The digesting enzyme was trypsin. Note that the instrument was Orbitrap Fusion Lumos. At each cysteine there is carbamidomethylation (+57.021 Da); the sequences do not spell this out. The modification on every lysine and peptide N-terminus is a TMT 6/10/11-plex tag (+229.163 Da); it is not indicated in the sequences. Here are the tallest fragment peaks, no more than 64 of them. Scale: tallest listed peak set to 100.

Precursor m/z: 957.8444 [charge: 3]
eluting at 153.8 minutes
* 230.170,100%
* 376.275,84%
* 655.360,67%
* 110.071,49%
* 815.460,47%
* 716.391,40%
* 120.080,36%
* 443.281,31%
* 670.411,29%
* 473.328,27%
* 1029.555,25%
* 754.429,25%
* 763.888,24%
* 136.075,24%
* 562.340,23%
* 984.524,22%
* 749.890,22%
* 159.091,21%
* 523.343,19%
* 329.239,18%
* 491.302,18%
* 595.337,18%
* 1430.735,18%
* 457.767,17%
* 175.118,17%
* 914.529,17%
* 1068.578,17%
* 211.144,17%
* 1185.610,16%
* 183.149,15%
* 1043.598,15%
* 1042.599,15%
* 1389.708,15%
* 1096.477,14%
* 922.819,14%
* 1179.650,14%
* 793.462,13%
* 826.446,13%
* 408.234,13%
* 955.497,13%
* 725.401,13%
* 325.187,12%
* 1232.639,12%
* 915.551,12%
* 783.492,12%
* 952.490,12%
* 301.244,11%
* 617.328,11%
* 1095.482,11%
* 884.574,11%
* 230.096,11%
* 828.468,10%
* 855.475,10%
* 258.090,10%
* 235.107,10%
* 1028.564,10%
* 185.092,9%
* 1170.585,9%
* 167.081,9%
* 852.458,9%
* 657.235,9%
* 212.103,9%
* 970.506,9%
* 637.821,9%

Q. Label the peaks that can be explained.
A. Imm-Y (136.075); Imm-W (159.091); tag ion (230.170); int. INP (325.187); y1 (376.275); y2 (491.302); y3 (562.340); b4 (617.328); b5 (716.391); y4 (725.401); b6 (815.460); y5 (826.446); b7 (914.529); y6 (955.497); b8 (1029.555); y7 (1068.578); b10-H2O (1185.610); b12 (1430.735)

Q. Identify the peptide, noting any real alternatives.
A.
  GGSWVVVDSSINPLYIETYADK - very strong

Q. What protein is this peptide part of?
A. acetyl-CoA carboxylase (ACACB, A0ABI8AE72), residues 2199 to 2220.

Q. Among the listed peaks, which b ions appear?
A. b4, b5, b6, b7, b8 and b12.